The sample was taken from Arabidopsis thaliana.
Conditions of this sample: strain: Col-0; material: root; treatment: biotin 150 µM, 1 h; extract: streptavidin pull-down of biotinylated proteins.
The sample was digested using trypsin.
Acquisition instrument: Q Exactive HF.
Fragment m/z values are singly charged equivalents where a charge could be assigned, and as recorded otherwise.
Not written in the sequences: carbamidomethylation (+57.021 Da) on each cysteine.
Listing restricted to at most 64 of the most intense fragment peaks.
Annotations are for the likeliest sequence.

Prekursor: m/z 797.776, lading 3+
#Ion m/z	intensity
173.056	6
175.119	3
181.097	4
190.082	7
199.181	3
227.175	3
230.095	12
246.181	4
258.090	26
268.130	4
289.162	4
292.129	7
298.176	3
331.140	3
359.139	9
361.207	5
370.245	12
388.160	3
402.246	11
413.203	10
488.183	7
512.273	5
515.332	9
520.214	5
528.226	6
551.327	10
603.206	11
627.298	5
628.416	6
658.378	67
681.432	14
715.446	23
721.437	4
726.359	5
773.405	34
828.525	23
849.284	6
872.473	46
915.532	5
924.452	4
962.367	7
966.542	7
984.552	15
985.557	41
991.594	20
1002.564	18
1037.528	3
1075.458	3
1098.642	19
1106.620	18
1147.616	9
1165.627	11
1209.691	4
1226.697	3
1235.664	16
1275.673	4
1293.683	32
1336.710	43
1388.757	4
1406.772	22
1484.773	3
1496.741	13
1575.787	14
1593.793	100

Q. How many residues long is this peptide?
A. 21 amino acid residues.

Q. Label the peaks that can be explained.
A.
m/z 658.378: y(6)
m/z 872.473: y(8)
m/z 985.557: y(9)
m/z 773.405: y(7)
m/z 1293.683: b(11)
m/z 1406.772: b(12)
m/z 1098.642: y(10)
m/z 1002.564: b(9)
m/z 984.552: b(9)-H2O
m/z 681.432: b(6)
m/z 370.245: b(3)
m/z 1165.627: b(10)
m/z 413.203: DPSL internal
m/z 1147.616: b(10)-H2O
m/z 292.129: YQ internal
m/z 915.532: b(8)
m/z 361.207: y(3)
m/z 512.273: PSLDV internal
m/z 246.181: y(2)
m/z 1388.757: b(12)-H2O
m/z 1275.673: b(11)-H2O
m/z 1226.697: y(11)
m/z 227.175: LL internal
m/z 298.176: PSL internal
m/z 199.181: LL-CO internal

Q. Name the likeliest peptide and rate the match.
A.
1. KLQPTIFSSYQLLVDPSLDVK (confidence 99%)

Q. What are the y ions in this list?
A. y2, y3, y6, y7, y8, y9, y10 and y11.

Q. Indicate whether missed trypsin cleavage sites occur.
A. Yes, 1: after K1.

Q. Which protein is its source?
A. Patatin-like protein 1 (PLP1, O23179), residues 159 to 179; number of other genes with the same peptide: 2.